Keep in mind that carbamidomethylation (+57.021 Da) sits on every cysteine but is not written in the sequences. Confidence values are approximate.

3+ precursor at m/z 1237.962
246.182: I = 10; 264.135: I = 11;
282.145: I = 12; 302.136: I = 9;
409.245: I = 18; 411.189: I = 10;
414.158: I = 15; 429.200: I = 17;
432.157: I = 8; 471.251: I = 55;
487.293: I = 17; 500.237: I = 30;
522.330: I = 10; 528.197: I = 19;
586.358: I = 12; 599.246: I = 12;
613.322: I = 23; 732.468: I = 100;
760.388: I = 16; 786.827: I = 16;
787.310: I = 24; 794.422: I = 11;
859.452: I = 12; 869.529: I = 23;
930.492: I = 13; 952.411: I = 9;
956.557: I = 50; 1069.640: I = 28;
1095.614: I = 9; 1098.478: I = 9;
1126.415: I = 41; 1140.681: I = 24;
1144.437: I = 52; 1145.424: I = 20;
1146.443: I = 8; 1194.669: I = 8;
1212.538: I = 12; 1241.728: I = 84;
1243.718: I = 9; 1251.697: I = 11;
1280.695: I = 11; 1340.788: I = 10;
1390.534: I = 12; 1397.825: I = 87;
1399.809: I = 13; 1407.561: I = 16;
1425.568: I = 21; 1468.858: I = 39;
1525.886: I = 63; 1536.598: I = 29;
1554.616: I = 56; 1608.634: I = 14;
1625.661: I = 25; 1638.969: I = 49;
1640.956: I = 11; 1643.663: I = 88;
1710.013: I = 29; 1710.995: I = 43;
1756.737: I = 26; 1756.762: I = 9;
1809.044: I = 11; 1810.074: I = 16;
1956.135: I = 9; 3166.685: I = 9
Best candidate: MDGGAGGPGSGDNAPTTEALFVALGAGVTALSHPLLYVK
Estimated confidence: 99%
Modified residues: none; Share of listed intensity explained: 69%; Bond coverage: 21 of 38; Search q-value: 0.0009
Peaks accounted for:
  732.468 y6
  1643.663 b19
  1397.825 y13
  1241.728 y11
  1525.886 y15
  1554.616 b18-18
  1144.437 b14
  956.557 y8
  1638.969 y16
  1126.415 b14-18
  1468.858 y14
  500.237 internal-PTTEA
  1710.013 y17
  1069.640 y9
  1756.737 b20
  1625.661 b19-18
  1140.681 y10
  787.310 b10
  613.322 internal-PTTEAL
  869.529 y7
  1425.568 b17-18
  409.245 y3
  429.200 internal-PTTE
  487.293 internal-PLLY
  586.358 internal-PLLYV
  1340.788 y12
  522.330 y4
  246.182 y2
  1956.135 y19
  3166.685 y32
  302.136 internal-TEA
  432.157 b5

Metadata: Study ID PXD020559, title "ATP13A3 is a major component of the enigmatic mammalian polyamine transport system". The sample material stems from Cricetulus griseus. Sample details: strain: CHO cells; material: cells; extract: membrane fraction. The peptides come from proteins digested with trypsin. Analysis was carried out on Q Exactive HF. Charge deconvolution was applied to those fragments whose charge was readable.